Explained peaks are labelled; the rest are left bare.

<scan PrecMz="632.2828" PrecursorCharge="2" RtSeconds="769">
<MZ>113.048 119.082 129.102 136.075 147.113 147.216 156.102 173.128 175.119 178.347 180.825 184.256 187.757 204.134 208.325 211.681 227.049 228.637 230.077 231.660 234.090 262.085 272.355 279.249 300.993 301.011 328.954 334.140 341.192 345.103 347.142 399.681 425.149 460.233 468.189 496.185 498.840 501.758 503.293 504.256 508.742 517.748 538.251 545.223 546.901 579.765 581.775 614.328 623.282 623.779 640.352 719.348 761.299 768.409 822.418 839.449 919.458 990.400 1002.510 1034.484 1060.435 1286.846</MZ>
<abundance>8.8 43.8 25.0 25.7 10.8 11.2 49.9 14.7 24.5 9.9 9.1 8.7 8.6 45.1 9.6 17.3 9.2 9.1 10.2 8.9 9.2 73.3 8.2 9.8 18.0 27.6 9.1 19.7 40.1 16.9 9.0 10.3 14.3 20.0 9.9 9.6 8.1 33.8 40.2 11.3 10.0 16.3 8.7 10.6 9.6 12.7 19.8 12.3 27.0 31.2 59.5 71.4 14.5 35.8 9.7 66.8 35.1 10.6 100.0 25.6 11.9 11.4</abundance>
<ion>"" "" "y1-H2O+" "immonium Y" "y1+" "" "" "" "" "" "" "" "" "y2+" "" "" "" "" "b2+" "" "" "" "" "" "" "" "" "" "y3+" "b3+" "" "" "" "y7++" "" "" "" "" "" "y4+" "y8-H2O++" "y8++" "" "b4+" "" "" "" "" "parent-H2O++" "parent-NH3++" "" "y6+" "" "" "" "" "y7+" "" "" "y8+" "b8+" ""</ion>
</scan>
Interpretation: DNDK(lac)SQYHGK (0.90)
Modifications: lactylation on K4 | Calculated monoisotopic mass: 1262.5527 Da | Precursor error: -1.3 ppm | Share of listed intensity explained: 32% | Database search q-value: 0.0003 | Neutral mass: 1262.551 Da

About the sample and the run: Sample: Frankliniella sp. BIOUG14947-G11. Whole thrips ground in liquid nitrogen, urea lysis, TCA precipitation, trypsin digestion, anti-L-lactyllysine antibody immunoaffinity enrichment; nanoLC reversed-phase C18, 60 min gradient, Orbitrap data-dependent MS/MS (HCD). Sample conditions: material: whole insect; extract: anti-lactyllysine immunoaffinity enrichment. Proteolytic enzyme: trypsin. Instrument = Q Exactive HF; fragmentation = HCD.